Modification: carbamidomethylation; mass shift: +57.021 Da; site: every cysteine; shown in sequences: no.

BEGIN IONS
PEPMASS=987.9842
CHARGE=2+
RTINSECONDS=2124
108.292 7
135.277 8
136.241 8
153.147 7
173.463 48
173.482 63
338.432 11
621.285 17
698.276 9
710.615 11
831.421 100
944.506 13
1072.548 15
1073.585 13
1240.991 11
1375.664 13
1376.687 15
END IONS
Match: GQTAEISSEQIPISEETR (strong, 90%)
Formula: C81H135N23O34; Theoretical neutral mass: 1973.9542 Da; Share of listed intensity explained: 39%; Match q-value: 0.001; Protein: methionine--tRNA ligase (rar1, B6JZX1); Observed mass: 1973.954 Da; Residues the ladder does not order: G1-I6, S7-Q10, P12-I13, S14-R18
Identified fragments:
| m/z | ion |
|---|---|
| 831.421 | y7 |
| 621.285 | y5 |
| 1375.664 | y12 |
| 944.506 | y8 |

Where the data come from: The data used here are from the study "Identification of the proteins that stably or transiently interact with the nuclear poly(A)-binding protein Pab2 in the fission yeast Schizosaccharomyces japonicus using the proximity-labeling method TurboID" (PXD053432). Sample species: Schizosaccharomyces japonicus. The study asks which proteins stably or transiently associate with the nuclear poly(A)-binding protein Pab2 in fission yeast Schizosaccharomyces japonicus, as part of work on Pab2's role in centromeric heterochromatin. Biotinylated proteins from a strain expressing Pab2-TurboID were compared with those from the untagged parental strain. Sample conditions: material: vegetative cells; genotype: parental strain (untagged); treatment: no bait (parental control); extract: streptavidin enrichment of biotinylated proteins. Cleavage enzyme: trypsin. Instrument: Orbitrap Fusion (fragmentation by HCD).